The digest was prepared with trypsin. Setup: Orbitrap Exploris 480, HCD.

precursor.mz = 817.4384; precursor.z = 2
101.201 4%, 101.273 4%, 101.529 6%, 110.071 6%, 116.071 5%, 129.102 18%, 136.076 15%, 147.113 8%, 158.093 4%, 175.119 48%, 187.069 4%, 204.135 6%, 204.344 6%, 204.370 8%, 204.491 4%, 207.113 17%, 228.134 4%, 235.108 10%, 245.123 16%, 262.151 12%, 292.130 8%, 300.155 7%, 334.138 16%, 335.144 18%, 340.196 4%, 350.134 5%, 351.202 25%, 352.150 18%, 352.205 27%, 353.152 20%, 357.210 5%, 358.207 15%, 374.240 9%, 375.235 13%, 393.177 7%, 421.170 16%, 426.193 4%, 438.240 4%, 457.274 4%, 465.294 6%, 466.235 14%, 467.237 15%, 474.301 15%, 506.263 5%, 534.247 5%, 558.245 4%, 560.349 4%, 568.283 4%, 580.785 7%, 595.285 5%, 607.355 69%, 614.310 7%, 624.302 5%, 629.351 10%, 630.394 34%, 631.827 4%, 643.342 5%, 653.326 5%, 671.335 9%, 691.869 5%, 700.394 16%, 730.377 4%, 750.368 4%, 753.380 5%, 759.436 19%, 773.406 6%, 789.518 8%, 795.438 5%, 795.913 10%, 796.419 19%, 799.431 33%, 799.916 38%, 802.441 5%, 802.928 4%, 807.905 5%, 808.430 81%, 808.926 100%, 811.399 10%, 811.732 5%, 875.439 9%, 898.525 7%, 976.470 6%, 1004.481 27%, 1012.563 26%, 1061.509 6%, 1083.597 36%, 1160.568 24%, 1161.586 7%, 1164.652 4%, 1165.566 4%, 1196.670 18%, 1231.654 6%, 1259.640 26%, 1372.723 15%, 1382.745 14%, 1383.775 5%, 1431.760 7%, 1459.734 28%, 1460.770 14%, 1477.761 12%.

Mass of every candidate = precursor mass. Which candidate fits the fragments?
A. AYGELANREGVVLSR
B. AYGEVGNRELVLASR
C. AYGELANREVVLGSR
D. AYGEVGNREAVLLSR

Answer: A, AYGELANREGVVLSR. Count of matched b and y ions: 20 for A, 10 for B, 15 for C and 12 for D.

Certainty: 99%
Annotated peaks: immonium Y at 136.076; y1-17 at 158.093; y1 at 175.119; int GE at 187.069; a2 at 207.113; b2 at 235.108; y2-17 at 245.123; y2 at 262.151; b3 at 292.130; int GEL at 300.155; int YGE at 350.134; y3-17 at 358.207; y3 at 375.235; a4 at 393.177; b4 at 421.170; y4-17 at 457.274; y4 at 474.301; b11^2 at 580.785; y11^2 at 607.355; y6 at 630.394; y13-17^2 at 691.869; y13^2 at 700.394; b14^2 at 730.377; y7 at 759.436; y14-17^2 at 773.406; p-18^2 at 808.430; p-17^2 at 808.926; b8 at 875.439; b9 at 1004.481; y9-17 at 1012.563; b10 at 1061.509; y10-17 at 1083.597; b11 at 1160.568; y11-17 at 1196.670; b12 at 1259.640; b13 at 1372.723; y13-17 at 1382.745; a14 at 1431.760; b14 at 1459.734